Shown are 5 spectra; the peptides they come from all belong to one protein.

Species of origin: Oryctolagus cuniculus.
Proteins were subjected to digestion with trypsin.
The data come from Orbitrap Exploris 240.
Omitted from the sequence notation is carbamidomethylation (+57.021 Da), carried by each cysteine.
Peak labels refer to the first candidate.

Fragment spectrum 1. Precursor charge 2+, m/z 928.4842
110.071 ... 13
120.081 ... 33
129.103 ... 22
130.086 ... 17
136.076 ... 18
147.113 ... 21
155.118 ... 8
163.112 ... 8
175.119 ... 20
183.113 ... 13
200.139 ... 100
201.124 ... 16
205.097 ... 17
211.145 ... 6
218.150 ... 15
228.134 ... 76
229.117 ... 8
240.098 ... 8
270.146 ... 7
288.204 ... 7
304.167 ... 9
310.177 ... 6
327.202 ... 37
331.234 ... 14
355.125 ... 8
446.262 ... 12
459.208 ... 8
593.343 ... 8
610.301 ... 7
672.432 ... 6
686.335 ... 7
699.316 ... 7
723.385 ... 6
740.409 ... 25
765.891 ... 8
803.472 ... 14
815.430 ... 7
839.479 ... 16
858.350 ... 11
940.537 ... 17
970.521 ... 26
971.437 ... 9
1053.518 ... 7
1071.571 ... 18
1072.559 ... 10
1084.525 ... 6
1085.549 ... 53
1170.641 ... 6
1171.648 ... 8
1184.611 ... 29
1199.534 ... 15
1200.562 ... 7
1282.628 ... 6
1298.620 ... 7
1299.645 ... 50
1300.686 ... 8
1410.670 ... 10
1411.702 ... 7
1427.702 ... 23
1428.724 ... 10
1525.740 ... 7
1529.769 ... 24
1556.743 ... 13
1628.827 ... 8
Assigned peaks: 147.113 = y1, 218.150 = y2, 331.234 = y3, 446.262 = y4, 672.432 = y6, 803.472 = y7, 940.537 = y8, 1071.571 = y9, 1170.641 = y10, 1428.724 = y12, 1529.769 = y13, 1628.827 = y14, 228.134 = b2, 327.202 = b3, 686.335 = b6, 1525.740 = b13, 129.103 = y1-H2O, 130.086 = y1-NH3, 201.124 = y2-NH3, 1411.702 = y12-NH3, 310.177 = b3-NH3, 200.139 = a2, 229.117 = int(EV), 459.208 = int(VTEE), 110.071 = H immonium, 1171.648 = y10 iso1
What it could be: {"NLVTEEVMHMLLDLAK": "99%"}

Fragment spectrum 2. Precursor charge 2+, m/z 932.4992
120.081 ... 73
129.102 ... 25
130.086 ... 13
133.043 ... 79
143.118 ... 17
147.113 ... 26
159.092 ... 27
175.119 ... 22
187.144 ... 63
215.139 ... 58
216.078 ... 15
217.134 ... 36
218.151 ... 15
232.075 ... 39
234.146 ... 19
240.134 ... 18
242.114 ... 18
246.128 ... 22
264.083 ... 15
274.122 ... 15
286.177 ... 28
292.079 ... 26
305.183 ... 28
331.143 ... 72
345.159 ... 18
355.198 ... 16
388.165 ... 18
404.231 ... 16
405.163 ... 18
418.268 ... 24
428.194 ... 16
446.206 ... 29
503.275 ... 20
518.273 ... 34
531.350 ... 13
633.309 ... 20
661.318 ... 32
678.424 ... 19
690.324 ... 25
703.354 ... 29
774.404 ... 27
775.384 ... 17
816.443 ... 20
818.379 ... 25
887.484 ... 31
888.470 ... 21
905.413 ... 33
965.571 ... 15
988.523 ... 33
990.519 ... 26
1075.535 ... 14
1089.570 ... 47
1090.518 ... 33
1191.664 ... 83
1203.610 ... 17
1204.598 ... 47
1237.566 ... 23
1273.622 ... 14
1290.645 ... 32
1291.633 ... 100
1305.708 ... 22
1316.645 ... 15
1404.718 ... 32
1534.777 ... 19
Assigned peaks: 147.113 = y1, 234.146 = y2, 305.183 = y3, 418.268 = y4, 531.350 = y5, 678.424 = y6, 965.571 = y9, 1191.664 = y11, 1305.708 = y12, 215.139 = b2, 286.177 = b3, 446.206 = b4, 129.102 = y1-H2O, 130.086 = y1-NH3, 428.194 = b4-H2O, 187.144 = a2, 345.159 = int(LAC), 388.165 = int(CLN), 661.318 = int(PESSLF), 120.081 = F immonium, 133.043 = C(cam) immonium
What it could be: {"TLACLNPESSLFIIASK": "99%"}
Probably co-isolated: AVCMLSNTTAIAEAWAR, 2+, precursor 932.95. Ions: 175.119 = y1, 331.143 = b3, 503.275 = y4, 703.354 = y6, 816.443 = y7, 988.523 = y9, 1089.570 = y10, 1203.610 = y11, 1290.645 = y12, 1534.777 = y14

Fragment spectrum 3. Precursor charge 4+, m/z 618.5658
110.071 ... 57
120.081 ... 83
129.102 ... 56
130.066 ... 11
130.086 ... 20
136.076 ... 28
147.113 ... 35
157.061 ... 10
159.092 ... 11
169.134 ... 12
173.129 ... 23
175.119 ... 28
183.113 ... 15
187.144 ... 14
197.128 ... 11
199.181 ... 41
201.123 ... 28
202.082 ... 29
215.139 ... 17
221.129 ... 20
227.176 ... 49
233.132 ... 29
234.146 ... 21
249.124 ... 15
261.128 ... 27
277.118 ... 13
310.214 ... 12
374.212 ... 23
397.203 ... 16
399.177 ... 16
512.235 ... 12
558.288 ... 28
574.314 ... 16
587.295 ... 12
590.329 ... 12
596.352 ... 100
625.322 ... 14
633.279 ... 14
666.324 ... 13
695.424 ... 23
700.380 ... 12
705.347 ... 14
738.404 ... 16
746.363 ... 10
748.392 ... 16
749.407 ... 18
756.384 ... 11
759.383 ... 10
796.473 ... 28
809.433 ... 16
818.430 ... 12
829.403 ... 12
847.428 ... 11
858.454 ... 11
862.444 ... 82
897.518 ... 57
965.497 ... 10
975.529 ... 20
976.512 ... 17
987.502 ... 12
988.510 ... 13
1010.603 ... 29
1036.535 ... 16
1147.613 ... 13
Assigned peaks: 147.113 = y1, 234.146 = y2, 512.235 = y4, 625.322 = y5, 738.404 = y6, 756.384 = y13++, 399.177 = b3, 633.279 = b5, 746.363 = b6, 129.102 = y1-H2O, 130.086 = y1-NH3, 829.403 = b7-H2O, 110.071 = H immonium, 120.081 = F immonium, 136.076 = Y immonium
What it could be: {"FNHFSLTLNTNHGHILLDYSK": "99%"}
Probably co-isolated: ILITTVPPNLR, 2+, precursor 618.89. Ions: 175.119 = y1, 227.176 = b2, 596.352 = y5, 695.424 = y6, 796.473 = y7, 897.518 = y8, 1010.603 = y9

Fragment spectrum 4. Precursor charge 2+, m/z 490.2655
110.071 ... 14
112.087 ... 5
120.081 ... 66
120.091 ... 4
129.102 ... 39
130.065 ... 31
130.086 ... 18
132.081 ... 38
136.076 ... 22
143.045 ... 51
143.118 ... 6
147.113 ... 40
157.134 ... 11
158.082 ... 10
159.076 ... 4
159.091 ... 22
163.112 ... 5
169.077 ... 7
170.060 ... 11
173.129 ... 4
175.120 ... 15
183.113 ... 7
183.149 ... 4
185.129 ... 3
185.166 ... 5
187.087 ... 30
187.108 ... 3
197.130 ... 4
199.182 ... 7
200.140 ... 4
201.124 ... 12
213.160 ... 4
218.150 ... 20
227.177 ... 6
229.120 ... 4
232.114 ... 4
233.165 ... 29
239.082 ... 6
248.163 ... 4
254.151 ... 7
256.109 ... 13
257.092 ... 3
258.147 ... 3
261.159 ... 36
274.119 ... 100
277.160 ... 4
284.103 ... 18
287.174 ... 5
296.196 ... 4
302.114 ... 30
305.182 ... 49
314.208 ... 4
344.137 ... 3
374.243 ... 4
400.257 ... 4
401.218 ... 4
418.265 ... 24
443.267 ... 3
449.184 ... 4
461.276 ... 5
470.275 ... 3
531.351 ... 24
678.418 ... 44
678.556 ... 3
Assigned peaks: 147.113 = y1, 218.150 = y2, 305.182 = y3, 418.265 = y4, 531.351 = y5, 678.418 = y6, 302.114 = b2, 449.184 = b3, 129.102 = y1-H2O, 130.086 = y1-NH3, 200.140 = y2-H2O, 201.124 = y2-NH3, 287.174 = y3-H2O, 400.257 = y4-H2O, 284.103 = b2-H2O, 274.119 = a2, 159.076 = int(SA), 199.182 = int(LL-CO), 227.177 = int(LL), 233.165 = int(FL-CO), 261.159 = int(FL), 296.196 = int(LLS-H2O), 314.208 = int(LLS), 374.243 = int(FLL), 461.276 = int(FLLS), 120.081 = F immonium, 159.091 = W immonium
What it could be: {"DWFLLSAK": "99%"}

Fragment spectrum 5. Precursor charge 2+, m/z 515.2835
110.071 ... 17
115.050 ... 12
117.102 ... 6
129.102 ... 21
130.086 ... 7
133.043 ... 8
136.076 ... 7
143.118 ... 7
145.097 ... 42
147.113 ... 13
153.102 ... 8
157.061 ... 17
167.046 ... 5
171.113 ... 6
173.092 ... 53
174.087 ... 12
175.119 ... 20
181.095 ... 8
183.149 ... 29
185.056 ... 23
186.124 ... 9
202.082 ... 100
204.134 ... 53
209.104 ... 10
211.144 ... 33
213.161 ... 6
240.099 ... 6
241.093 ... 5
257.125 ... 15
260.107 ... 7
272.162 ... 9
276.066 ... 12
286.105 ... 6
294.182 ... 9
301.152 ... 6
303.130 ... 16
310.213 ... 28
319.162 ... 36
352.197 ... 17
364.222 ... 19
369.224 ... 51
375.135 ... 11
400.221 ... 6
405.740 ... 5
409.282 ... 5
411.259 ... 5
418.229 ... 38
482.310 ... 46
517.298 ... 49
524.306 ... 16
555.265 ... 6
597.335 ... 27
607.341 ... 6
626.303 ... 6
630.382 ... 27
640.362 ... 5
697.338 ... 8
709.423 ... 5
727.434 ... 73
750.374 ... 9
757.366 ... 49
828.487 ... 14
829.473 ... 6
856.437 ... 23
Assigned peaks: 147.113 = y1, 204.134 = y2, 319.162 = y3, 418.229 = y4, 517.298 = y5, 630.382 = y6, 727.434 = y7, 364.222 = y7++, 828.487 = y8, 202.082 = b2, 303.130 = b3, 129.102 = y1-H2O, 130.086 = y1-NH3, 186.124 = y2-H2O, 301.152 = y3-H2O, 400.221 = y4-H2O, 709.423 = y7-H2O, 405.740 = y8-H2O++, 185.056 = b2-NH3, 286.105 = b3-NH3, 174.087 = a2, 183.149 = int(PI-CO), 211.144 = int(PI), 213.161 = int(IV), 310.213 = int(PIV), 409.282 = int(PIVV), 411.259 = int(TPIV), 524.306 = int(PIVVD)
What it could be: {"SNTPIVVDGK": "99%"}
Probably co-isolated: TAVCDIPPR, 2+, precursor 514.76. Ions: 173.092 = b2, 175.119 = y1, 272.162 = b3, 369.224 = y3, 482.310 = y4, 597.335 = y5, 757.366 = y6, 856.437 = y7

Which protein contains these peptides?
Glucose-6-phosphate isomerase (GPI, Q9N1E2).

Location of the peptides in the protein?
FNHFSLTLNTNHGHILLDYSK (37-57), NLVTEEVMHMLLDLAK (58-73), SNTPIVVDGK (107-116), TLACLNPESSLFIIASK (195-211), DWFLLSAK (227-234).

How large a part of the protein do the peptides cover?
72/558 residues (13%).